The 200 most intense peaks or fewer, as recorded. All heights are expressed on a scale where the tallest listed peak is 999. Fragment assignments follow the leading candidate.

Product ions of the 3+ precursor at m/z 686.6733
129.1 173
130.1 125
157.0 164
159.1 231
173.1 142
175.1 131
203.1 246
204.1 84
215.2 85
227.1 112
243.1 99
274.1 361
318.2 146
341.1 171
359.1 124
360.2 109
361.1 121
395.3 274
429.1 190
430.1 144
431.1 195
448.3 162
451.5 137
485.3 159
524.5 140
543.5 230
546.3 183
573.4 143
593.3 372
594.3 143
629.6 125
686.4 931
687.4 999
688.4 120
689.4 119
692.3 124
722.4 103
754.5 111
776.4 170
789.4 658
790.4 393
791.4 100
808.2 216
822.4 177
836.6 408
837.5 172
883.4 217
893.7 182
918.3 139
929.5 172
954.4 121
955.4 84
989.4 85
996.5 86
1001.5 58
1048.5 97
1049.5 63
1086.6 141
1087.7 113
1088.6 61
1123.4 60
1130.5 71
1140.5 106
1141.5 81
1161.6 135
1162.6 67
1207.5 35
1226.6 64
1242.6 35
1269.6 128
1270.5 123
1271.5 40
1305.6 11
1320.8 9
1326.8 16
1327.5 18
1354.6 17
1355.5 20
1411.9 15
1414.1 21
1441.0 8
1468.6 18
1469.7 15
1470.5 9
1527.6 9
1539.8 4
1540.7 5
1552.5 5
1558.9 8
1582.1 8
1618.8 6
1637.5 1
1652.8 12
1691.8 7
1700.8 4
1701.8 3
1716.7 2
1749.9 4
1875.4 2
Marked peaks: y1-H2O (129.1), immonium W (159.1), a2 (175.1), b2 (203.1), b3 (274.1), y3 (318.2), a4 (359.1), y7^2 (395.3), y4-NH3 (429.1), y5 (593.3), y5 iso1 (594.3), y6 (692.3), y7 (789.4), y7 iso1 (790.4), y13^2 (808.2), y14^2 (836.6), y8 (918.3), b9 (954.4), b9 iso1 (955.4), b10 (1140.5), b10 iso1 (1141.5), b11 (1269.6), b11 iso1 (1270.5)
Possible identities:
- SDAIGPREQWEPVFQNGK (prob. 0.99)
Calculated mass: 2056.9967 Da | Explained intensity: 39% | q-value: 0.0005 | Source protein: Protein FRG1 (FRG1, Q14331) | Position in protein: 129-146 | Taxon: Homo sapiens | Order not fixed by the main ion series: S1-D2, P6-Q9, F14-Q15, N16-K18

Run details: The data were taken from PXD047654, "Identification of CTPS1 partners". In terms of species, the sample is from Homo sapiens. Protein digestion was performed with trypsin. Measured on Orbitrap Fusion (HCD). Low-resolution MS/MS; allow 0.5 m/z on fragment masses.